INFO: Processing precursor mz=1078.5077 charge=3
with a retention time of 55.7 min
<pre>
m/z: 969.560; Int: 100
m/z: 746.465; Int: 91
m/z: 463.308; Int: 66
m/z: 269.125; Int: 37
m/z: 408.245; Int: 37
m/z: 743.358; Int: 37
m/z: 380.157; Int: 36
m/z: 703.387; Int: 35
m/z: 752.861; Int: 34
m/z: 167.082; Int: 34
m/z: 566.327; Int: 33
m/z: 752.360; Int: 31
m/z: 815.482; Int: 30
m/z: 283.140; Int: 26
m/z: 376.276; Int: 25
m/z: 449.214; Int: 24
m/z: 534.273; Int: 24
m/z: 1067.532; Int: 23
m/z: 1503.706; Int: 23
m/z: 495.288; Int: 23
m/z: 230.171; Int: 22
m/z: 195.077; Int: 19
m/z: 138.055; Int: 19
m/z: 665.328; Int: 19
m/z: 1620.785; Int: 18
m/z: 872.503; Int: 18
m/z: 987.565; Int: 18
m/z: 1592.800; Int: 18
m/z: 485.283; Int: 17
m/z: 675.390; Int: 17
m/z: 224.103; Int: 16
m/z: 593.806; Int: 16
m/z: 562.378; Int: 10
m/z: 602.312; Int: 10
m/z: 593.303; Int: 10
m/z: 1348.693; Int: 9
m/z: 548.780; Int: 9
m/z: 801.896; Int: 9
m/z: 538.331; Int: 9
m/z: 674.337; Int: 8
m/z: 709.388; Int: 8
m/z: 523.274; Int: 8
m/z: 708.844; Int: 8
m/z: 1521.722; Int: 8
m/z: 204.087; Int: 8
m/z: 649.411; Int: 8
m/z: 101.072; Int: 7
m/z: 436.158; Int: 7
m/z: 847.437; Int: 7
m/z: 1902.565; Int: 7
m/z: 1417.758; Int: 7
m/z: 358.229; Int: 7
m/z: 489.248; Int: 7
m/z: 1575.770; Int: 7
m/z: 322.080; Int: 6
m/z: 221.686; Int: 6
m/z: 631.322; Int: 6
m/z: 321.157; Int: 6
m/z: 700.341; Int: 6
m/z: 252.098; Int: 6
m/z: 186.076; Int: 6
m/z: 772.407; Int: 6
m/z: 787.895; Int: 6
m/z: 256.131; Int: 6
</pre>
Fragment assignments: y(1) at 376.276, y(2) at 463.308, y(3) at 562.378, y(4) at 649.411, y(5) at 746.465, y(8) at 1067.532, y(8)++ at 534.273, b(2) at 358.229, b(3) at 495.288, b(4) at 566.327, b(5) at 703.387, b(7) at 847.437, b(9)++ at 523.274, b(11)++ at 602.312, b(13)++ at 674.337, y(6)-H3PO4 at 815.482, y(6)-H3PO4++ at 408.245, y(7)-H3PO4 at 872.503, y(8)-H3PO4 at 969.560, y(8)-H3PO4++ at 485.283, b(6)-H2O at 772.407, b(11)-H2O++ at 593.303, b(13)-H2O++ at 665.328, b(14)-H3PO4++ at 708.844, b(15)-H3PO4 at 1503.706, b(15)-H3PO4++ at 752.360, b(16)-H3PO4++ at 801.896, a(4) at 538.331, a(5) at 675.390, int(GPT) at 256.131, int(PGQ) at 283.140, int(PGS(ph)) at 322.080, Imm-Q at 101.072, cleaved tag at 230.171, b(15)-H3PO4++ M+1 at 752.861
Leading candidate: (tmt)-GAHAHSGPTSAGSS(ph)SVPSPGQPGS(ph)PSVSK(tmt)
Certainty: doubtful, 30%
Could also be: (tmt)-GAHAHSGPTSAGS(ph)SSVPSPGQPGS(ph)PSVSK(tmt) (doubtful, 30%); (tmt)-GAHAHSGPTS(ph)AGSSSVPSPGQPGS(ph)PSVSK(tmt) (doubtful, 25%); (tmt)-GAHAHSGPTSAGSSS(ph)VPSPGQPGS(ph)PSVSK(tmt) (doubtful, 5%)
Measured neutral mass: 3232.501 Da

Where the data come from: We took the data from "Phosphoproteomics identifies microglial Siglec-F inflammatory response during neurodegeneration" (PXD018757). The material is from Mus musculus. Sample conditions: method: TMT labelled, phosphopeptide enrichment, LC-MS/MS. The enzyme used for digestion was trypsin. Fragmentation type: HCD.